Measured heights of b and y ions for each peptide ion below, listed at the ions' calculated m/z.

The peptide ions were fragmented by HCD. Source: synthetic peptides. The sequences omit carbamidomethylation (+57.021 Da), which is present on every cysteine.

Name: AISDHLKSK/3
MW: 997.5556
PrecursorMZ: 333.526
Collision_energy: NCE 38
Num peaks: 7
147.113 999 y1
185.128 63 b2
234.145 975 y2
306.695 174 y5^2
362.240 301 y3
475.324 278 y4
612.383 85 y5

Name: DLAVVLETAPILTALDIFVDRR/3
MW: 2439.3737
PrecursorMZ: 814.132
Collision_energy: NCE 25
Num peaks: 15
175.119 150 y1
229.118 209 b2
300.155 657 b3
399.224 533 b4
498.292 379 b5
611.376 160 b6
764.946 152 y13^2
800.464 193 y14^2
805.468 252 y6
850.988 218 y15^2
915.510 275 y16^2
972.052 999 y17^2
1021.586 920 y18^2
1071.120 217 y19^2
1106.639 107 y20^2

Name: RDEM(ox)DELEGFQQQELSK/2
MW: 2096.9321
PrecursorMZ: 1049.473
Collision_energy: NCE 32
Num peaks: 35
147.113 330 y1
234.145 999 y2
272.135 215 b2
347.229 682 y3
401.178 181 b3
476.271 492 y4
517.708 32 b8^2
546.219 116 b9^2
548.213 77 b4
604.330 331 y5
619.753 62 b10^2
663.240 447 b5
683.783 72 b11^2
732.389 243 y6
747.812 180 b12^2
792.283 367 b6
811.841 170 b13^2
860.447 176 y7
876.362 305 b14^2
905.367 457 b7
971.423 159 y16^2
1007.516 84 y8
1034.410 787 b8
1064.537 379 y9
1091.431 389 b9
1193.580 167 y10
1238.499 600 b10
1306.664 105 y11
1366.558 506 b11
1435.706 194 y12
1494.617 268 b12
1622.675 120 b13
1751.718 184 b14
1864.802 86 b15
1951.834 38 b16

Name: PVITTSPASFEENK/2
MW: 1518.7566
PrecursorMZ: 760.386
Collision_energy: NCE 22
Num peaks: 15
147.113 147 y1
197.128 999 b2
261.156 125 y2
310.213 541 b3
411.260 270 b4
512.308 172 b5
599.340 280 b6
662.325 120 y12^2
711.859 88 y13^2
753.341 90 y6
921.431 764 y8
1008.463 621 y9
1109.511 323 y10
1210.559 424 y11
1323.643 444 y12